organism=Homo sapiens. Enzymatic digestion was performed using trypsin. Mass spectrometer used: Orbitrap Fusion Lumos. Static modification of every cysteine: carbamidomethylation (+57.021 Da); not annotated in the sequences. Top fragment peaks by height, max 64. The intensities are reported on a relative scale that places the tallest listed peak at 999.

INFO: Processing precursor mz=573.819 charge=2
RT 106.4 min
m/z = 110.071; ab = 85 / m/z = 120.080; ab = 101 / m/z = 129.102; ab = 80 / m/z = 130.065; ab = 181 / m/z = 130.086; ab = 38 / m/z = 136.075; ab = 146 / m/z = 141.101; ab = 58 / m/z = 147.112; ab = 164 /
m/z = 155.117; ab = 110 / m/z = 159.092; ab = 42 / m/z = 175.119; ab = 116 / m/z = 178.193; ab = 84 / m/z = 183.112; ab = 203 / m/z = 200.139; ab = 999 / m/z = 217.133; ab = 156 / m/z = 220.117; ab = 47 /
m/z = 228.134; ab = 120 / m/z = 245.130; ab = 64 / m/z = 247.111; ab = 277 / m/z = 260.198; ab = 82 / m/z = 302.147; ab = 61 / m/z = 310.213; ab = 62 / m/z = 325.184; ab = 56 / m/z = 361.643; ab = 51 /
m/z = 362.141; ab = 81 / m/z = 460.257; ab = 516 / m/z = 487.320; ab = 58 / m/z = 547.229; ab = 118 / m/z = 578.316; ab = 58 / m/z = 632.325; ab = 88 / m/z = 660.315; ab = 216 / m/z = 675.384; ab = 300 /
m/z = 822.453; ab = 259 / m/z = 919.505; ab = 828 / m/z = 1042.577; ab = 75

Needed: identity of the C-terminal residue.
Lysine (K)

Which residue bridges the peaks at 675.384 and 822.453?
The interval measures 147.069 and matches phenylalanine (F), residue mass 147.068.

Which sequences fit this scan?
* NLPFGMNIIK [99%]

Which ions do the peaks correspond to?
a2 200.139
y8 919.505
y8++ 460.257
y6 675.384
y7 822.453
b6 660.315
y1 147.112
int PF-CO 217.133
b2 228.134
int PFGMN 547.229
immonium F 120.080
a6 632.325
y2 260.198
y1-H2O 129.102
int PF 245.130
int PFG 302.147
y4 487.320
b3 325.184
y1-NH3 130.086

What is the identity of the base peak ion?
You are looking at a2 at m/z 200.139, which corresponds to the first 2 residues (NL), charge 1+, minus CO.